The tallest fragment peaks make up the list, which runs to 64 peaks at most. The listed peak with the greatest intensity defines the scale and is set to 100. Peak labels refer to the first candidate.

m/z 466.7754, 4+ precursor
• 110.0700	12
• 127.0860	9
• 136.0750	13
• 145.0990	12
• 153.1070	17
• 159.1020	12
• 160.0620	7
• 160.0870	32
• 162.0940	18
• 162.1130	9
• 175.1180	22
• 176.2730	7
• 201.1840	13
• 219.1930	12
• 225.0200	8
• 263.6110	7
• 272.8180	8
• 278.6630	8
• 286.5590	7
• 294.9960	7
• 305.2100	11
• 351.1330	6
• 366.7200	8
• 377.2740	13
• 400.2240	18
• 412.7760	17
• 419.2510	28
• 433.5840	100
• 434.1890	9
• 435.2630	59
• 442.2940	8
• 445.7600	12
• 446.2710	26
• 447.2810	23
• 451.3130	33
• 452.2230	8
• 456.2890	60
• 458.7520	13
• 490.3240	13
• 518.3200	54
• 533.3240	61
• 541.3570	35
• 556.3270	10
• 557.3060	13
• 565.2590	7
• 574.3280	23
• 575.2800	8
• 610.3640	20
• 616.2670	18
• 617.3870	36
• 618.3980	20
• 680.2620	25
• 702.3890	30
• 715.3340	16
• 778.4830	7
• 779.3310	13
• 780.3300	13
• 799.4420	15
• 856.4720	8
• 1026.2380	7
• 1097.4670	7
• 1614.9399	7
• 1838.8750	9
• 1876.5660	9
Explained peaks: 175.1180: y1, 446.2710: y4, 574.3280: y5, 702.3890: y7, 799.4420: y8, 400.2240: y8++, 856.4720: y9, 412.7760: b2++, 456.2890: b3++, 533.3240: b5++, 610.3640: b7++, 556.3270: y5-H2O, 557.3060: y5-NH3, 278.6630: y5-H2O++, 447.2810: b3-H2O++, 617.3870: int(K(+304.21)SP), 305.2100: whole tag
Suggested sequence: (+304.21)-SK(+304.21)SPGPGAQSALR, probability 99%
Mods: an iTRAQ 8-plex tag on the N-terminus and an iTRAQ 8-plex tag on K2
Theoretical neutral mass: 1863.0788 Da
Intensity explained: 34%
Bonds covered: 9 of 12
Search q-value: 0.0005
Protein: 40S ribosomal protein S14 (PHATRDRAFT_50886, B7FXK9)
Species: Phaeodactylum tricornutum
Measured neutral mass: 1863.072 Da

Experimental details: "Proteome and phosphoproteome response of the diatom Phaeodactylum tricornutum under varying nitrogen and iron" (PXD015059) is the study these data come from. Species sampled: Phaeodactylum tricornutum. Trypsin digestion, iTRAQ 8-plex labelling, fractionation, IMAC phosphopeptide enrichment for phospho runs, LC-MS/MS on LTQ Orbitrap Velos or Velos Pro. Recorded for this sample: material: cells. Proteins were digested with trypsin. Acquired on LTQ Orbitrap Velos.